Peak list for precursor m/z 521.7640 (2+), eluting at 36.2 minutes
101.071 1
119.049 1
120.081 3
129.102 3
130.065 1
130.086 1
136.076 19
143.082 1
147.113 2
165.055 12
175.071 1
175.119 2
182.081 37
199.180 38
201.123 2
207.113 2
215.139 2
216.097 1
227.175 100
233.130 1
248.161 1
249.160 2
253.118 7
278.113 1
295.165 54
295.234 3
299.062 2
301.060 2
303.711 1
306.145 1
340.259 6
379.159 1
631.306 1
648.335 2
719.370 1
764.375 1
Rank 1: VGLTNYAAAY
Certainty: 85%
Not ruled out: -
Mods: none | Elemental formula: C48H71N11O15 | Theoretical neutral mass: 1041.5131 Da | Error: +0.3 ppm | Explained intensity: 23% | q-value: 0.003 | Protein's organism: Homo sapiens | Observed mass: 1041.513 Da | Order not shown by the fragments: V1-Y6
Interpreted peaks:
y1	182.081
Y immonium	136.076
y2	253.118
a2	129.102
b6	648.335
b6-NH3	631.306
b7	719.370
int TNY	379.159
y3-H2O	306.145

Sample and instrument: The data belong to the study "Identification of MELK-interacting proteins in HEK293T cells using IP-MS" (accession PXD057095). The material is from Homo sapiens. Protease used: trypsin. Measured on Q Exactive HF (HCD).